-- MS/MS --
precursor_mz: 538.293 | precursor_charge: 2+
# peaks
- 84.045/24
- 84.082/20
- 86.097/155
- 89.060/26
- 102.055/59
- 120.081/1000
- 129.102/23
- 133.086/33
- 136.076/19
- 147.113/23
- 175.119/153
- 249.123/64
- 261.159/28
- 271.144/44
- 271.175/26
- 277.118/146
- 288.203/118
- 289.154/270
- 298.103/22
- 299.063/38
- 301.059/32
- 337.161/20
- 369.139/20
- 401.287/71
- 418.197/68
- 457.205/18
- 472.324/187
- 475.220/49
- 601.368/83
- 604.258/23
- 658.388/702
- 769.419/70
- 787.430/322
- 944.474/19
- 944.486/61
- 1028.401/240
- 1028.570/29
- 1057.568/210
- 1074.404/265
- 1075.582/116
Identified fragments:
* 84.045 = immonium E-H2O
* 86.097 = immonium L/I
* 102.055 = immonium E
* 120.081 = immonium F
* 175.119 = y1
* 249.123 = FE-CO internal
* 261.159 = a2
* 271.144 = b2-H2O
* 271.175 = y2-NH3
* 277.118 = FE internal
* 288.203 = y2
* 289.154 = b2
* 401.287 = y3
* 418.197 = b3
* 457.205 = b4-H2O
* 472.324 = y4
* 475.220 = b4
* 601.368 = y5
* 604.258 = b5
* 658.388 = y6
* 769.419 = y7-H2O
* 787.430 = y7
* 1075.582 = precursor
ID: [+27.9949]-IFEGEALLR (85%)
PTMs: formylation on the N-terminus | Matched intensity: 78% | Bond coverage: 7 of 8 | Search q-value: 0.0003 | Precursor neutral mass: 1074.571 Da

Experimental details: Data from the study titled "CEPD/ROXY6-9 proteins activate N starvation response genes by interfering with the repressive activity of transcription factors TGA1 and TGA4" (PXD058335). Taxonomy: Arabidopsis thaliana. Enzymatic digestion was performed using trypsin. Instrument of acquisition: Q Exactive HF. Fragments with a clear isotope pattern were recalculated as singly charged ions.